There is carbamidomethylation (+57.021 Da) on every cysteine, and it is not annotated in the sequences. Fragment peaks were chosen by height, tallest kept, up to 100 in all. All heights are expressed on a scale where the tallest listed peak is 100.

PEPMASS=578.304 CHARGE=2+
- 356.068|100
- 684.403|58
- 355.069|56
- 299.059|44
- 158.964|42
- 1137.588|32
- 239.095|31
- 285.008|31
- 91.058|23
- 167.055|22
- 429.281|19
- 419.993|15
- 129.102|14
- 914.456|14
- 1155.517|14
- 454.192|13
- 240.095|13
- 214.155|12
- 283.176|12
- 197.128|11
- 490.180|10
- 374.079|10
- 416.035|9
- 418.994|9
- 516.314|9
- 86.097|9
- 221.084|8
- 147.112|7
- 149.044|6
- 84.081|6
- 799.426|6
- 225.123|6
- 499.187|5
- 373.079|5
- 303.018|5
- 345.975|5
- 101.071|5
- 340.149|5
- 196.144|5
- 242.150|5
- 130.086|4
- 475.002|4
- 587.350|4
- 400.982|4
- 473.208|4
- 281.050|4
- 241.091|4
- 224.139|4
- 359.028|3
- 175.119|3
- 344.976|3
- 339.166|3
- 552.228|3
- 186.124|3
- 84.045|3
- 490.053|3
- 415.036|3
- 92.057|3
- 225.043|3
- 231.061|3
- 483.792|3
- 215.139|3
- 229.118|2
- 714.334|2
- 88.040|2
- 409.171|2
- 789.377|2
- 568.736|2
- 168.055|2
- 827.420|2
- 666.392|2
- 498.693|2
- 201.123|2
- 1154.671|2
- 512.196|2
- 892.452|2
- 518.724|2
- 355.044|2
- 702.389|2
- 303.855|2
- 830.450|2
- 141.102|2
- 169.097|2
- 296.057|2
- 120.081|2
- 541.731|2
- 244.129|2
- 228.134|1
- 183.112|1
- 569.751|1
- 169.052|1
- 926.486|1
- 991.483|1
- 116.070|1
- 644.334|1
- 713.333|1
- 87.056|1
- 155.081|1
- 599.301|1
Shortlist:
#1 QLDDPASPGKK, probability 99%
Modifications: none | Elemental formula: C49H82N14O18 | Calculated monoisotopic mass: 1154.5932 Da | Precursor neutral mass: 1154.593 Da | Termini: one end was not made by the enzyme
Marked peaks: 684.403 (y7) | 429.281 (y4) | 129.102 (y1-H2O) | 914.456 (y9) | 454.192 (b4-H2O) | 214.155 (a2) | 283.176 (internal PGK) | 516.314 (y5) | 86.097 (L/I immonium) | 147.112 (y1) | 84.081 (K-NH3 immonium) | 799.426 (y8) | 225.123 (b2-NH3) | 101.071 (a1) | 340.149 (b3-NH3) | 242.150 (b2) | 130.086 (y1-NH3) | 587.350 (y6) | 224.139 (b2-H2O) | 339.166 (b3-H2O) | 552.228 (b5-NH3) | 84.045 (Q-NH3 immonium) | 88.040 (D immonium) | 666.392 (y7-H2O) | 991.483 (b10-H2O)

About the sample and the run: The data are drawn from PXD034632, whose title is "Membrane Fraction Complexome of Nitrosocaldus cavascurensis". The sample originates from Candidatus Nitrosocaldus cavascurensis. Proteolysis was carried out with trypsin. Measurements were performed with Q Exactive HF as the instrument. Multiply charged fragments may be listed at their singly charged m/z, since the data were charge-deconvoluted.